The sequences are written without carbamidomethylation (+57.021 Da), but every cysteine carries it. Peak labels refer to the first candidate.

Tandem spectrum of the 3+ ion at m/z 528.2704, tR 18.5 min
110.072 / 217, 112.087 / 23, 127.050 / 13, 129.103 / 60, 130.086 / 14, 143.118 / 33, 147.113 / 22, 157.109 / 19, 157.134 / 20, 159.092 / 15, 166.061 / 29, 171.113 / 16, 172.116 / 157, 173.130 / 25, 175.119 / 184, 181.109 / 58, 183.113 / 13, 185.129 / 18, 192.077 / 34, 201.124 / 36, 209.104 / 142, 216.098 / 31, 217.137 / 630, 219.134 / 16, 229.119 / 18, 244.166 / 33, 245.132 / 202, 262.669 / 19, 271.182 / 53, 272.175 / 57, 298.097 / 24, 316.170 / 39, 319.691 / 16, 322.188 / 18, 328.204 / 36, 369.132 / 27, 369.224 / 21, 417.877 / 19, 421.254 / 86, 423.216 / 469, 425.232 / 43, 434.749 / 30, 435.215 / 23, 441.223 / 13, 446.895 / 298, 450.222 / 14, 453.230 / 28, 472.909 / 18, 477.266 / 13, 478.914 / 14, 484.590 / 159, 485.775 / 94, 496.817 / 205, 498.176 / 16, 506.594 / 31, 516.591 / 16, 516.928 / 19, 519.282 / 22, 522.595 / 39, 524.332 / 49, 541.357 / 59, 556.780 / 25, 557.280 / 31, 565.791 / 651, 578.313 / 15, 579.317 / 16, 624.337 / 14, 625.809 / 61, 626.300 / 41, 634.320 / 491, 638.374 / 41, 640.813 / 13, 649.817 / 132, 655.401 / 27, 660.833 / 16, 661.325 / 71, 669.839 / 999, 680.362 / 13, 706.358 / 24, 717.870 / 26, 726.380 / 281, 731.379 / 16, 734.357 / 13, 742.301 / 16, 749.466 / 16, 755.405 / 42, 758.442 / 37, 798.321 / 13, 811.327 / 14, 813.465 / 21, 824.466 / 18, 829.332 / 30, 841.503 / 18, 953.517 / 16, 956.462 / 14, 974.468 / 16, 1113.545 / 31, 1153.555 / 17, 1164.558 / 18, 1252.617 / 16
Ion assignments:
- 175.119: y1 +R
- 541.357: y4 +PIR
- 271.182: y4++
- 655.401: y5 +N
- 328.204: y5++
- 841.503: y7 +SV
- 421.254: y7++
- 485.775: y8++ +E
- 565.791: y9++ +C
- 634.320: y10++ +H
- 423.216: y10+++
- 669.839: y11++ +A
- 446.895: y11+++
- 726.380: y12++ +L
- 484.590: y12+++
- 245.132: b2 +ML
- 316.170: b3 +A
- 453.230: b4 +H
- 742.301: b6 +CE
- 829.332: b7 +S
- 157.109: y1-H2O
- 524.332: y4-NH3
- 262.669: y4-NH3++
- 638.374: y5-NH3
- 319.691: y5-NH3++
- 369.224: y6-NH3++
- 953.517: y8-NH3
- 477.266: y8-NH3++
- 1113.545: y9-NH3
- 556.780: y9-H2O++
- 557.280: y9-NH3++
- 625.809: y10-NH3++
- 660.833: y11-H2O++
- 661.325: y11-NH3++
- 717.870: y12-NH3++
- 435.215: b4-H2O
- 811.327: b7-H2O
- 217.137: a2
- 425.232: a4
- 522.595: parent-NH3+++
- 157.134: internal LA-CO
- 181.109: internal AH-CO
- 185.129: internal LA
- 209.104: internal AH
- 298.097: internal HC
- 322.188: internal LAH
- 369.132: internal AHC
- 498.176: internal AHCE
- 110.072: imm. H
- 112.087: imm. R-NH3
- 626.300: y10-NH3++ isotope
Potential peptides: {"MLAHCESVNPIRR": "high, 99%"}
Modifications: only the fixed ones | Formula: C65H111N23O19S2 | Monoisotopic mass: 1581.7868 Da | Share of listed intensity explained: 80% | Bond coverage: 10 of 12 | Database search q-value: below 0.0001 | Protein match: Enoyl-[acyl-carrier-protein] reductase [NADH] (fabI, A0A6L9JFZ7) | Species: Photorhabdus laumondii

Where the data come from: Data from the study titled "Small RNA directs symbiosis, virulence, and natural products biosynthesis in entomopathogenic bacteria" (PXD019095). Material from Photorhabdus laumondii was analysed. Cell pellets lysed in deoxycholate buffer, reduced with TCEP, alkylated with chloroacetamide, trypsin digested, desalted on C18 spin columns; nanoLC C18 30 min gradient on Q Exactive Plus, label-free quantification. The digestion used trypsin.